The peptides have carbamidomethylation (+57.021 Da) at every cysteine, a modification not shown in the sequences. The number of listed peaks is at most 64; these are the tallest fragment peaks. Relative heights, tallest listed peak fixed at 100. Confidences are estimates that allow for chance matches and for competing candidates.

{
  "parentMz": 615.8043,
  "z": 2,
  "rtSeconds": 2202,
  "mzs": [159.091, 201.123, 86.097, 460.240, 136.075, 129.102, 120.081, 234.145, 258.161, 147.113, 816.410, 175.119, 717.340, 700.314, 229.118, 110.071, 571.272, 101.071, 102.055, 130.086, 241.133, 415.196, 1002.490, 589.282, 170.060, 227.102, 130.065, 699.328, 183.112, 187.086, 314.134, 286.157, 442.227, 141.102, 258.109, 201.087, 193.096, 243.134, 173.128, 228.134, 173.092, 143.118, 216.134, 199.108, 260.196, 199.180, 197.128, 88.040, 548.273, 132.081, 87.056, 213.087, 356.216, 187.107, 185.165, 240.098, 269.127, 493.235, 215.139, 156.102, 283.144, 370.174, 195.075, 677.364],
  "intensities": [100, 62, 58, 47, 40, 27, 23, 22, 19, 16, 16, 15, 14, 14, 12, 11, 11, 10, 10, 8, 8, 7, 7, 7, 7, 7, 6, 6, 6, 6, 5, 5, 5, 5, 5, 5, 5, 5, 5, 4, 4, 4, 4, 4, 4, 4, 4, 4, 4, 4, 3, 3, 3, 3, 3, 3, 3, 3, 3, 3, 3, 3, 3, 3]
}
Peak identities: 86.097 Imm-L/I | 88.040 a1 | 101.071 Imm-Q | 102.055 Imm-E | 129.102 y1-H2O | 130.086 y1-NH3 | 147.113 y1 | 159.091 Imm-W | 199.108 int(EP-CO) | 201.123 a2 | 216.134 y2-H2O | 227.102 int(EP) | 228.134 int(VQ) | 229.118 b2 | 234.145 y2 | 240.098 int(QE-H2O) | 258.109 int(QE) | 258.161 int(WV-CO) | 286.157 int(WV) | 314.134 int(PES) | 415.196 b3 | 442.227 y4-H2O | 460.240 y4 | 493.235 y8-NH3++ | 571.272 y5-H2O | 589.282 y5 | 699.328 y6-H2O | 700.314 y6-NH3 | 717.340 y6 | 816.410 y7 | 1002.490 y8
Leading candidate: DIWVQEPESK
ID confidence: firm
PTMs: none | Error: +1.0 ppm | Share of listed intensity explained: 71% | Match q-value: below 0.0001 | Protein match: Amine oxidase [flavin-containing] A (MAOA, P21397) | Position in protein: 470-479 | Species: Homo sapiens | Observed mass: 1229.594 Da | Order taken from the database: D1-I2, P7-E8

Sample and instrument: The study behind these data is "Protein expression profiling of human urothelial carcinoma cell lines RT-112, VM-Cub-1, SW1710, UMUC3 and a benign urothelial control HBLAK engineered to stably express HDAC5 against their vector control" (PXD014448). Taxonomy: Homo sapiens. Sample details: strain: RT-112; material: cultured cells; genotype: empty vector control; health: urothelial carcinoma; medium: DMEM GlutaMAX with 10% fetal calf serum. Cleaved with trypsin. MS2 spectra: HCD, acquired on Q Exactive.